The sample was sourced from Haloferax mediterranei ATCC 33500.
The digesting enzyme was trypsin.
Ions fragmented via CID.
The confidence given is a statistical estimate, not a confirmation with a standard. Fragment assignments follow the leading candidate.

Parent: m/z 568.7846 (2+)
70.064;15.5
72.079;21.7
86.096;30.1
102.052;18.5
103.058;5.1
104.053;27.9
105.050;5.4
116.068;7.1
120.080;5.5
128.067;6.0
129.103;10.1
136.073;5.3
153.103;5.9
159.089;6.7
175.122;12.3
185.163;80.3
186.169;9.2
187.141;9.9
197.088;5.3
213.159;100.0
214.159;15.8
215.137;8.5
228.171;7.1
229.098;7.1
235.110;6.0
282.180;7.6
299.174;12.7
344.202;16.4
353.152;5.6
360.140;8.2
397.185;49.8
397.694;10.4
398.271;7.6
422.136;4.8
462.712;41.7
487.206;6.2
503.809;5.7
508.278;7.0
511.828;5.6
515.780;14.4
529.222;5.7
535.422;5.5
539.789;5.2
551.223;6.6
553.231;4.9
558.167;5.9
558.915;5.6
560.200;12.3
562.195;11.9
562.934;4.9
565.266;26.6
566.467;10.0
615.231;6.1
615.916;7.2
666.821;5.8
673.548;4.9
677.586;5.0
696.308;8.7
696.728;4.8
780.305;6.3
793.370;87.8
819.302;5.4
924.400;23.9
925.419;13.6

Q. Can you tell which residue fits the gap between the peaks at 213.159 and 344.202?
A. Taking the difference yields 131.043, in agreement with methionine (M), residue mass 131.040.

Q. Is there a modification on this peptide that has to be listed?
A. No, none to report.

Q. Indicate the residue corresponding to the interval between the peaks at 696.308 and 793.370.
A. Spacing 97.062 -> proline (P), residue mass 97.053.

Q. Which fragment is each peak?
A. y1 175.122 | y5 565.266 | y6 696.308 | y7 793.370 | y7++ 397.185 | y8 924.400 | y8++ 462.712 | b2 213.159 | b3 344.202 | a2 185.163 | internal MP 229.098 | internal MPM 360.140 | immonium P 70.064 | immonium V 72.079 | immonium L/I 86.096 | immonium M 104.053 | immonium F 120.080

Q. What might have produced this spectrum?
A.
  VIMPMGFADR	99%

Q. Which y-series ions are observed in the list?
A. y1, y5, y6, y7 and y8.

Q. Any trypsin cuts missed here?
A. None present.

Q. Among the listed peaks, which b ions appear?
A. b2 and b3.